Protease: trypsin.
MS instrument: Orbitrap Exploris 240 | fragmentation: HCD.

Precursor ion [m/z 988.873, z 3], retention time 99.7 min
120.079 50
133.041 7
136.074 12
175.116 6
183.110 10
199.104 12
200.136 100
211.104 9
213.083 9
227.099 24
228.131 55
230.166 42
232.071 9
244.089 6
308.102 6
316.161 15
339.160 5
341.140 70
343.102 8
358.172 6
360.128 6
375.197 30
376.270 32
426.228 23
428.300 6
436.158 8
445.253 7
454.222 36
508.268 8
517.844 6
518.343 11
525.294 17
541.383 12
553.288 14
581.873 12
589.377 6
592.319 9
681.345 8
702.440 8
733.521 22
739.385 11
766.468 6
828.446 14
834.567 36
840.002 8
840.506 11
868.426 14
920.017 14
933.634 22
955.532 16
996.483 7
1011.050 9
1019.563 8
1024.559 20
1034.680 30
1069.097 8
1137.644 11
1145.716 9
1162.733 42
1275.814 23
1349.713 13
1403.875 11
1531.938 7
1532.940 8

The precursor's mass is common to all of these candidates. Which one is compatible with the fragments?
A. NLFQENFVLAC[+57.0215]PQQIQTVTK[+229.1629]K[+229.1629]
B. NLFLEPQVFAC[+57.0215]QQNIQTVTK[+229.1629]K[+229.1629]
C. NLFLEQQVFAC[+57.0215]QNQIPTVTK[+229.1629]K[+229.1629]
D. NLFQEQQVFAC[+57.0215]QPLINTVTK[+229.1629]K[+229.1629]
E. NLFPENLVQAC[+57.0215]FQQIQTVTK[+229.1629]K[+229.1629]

E fits best.

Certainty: 99%
Peak labels: [(200.14, "a2"), (341.14, "PEN internal"), (228.13, "b2"), (120.08, "imm F"), (230.17, "intact tag"), (1162.73, "y6"), (834.57, "y3"), (454.22, "PENL internal"), (376.27, "y1"), (1034.68, "y5"), (375.20, "b3"), (227.10, "PE internal"), (1275.81, "y7"), (933.63, "y4"), (733.52, "y2"), (955.53, "y12^2"), (920.02, "y11^2"), (553.29, "PENLV internal"), (581.87, "y6^2"), (199.10, "PE-CO internal"), (840.51, "y10^2 13C"), (1403.88, "y8"), (1011.05, "y13-NH3^2"), (1145.72, "y6-NH3"), (232.07, "AC[+57.0215] internal"), (211.10, "b2-NH3"), (1069.10, "y14^2"), (681.35, "PENLVQ internal"), (702.44, "y8^2"), (840.00, "y10^2"), (436.16, "C[+57.0215]FQ internal"), (1532.94, "y9 13C"), (1019.56, "y13^2"), (1531.94, "y9"), (133.04, "imm C(cam)"), (358.17, "b3-NH3"), (766.47, "y9^2"), (244.09, "EN internal"), (517.84, "y5^2"), (360.13, "QAC[+57.0215] internal"), (308.10, "C[+57.0215]F internal")]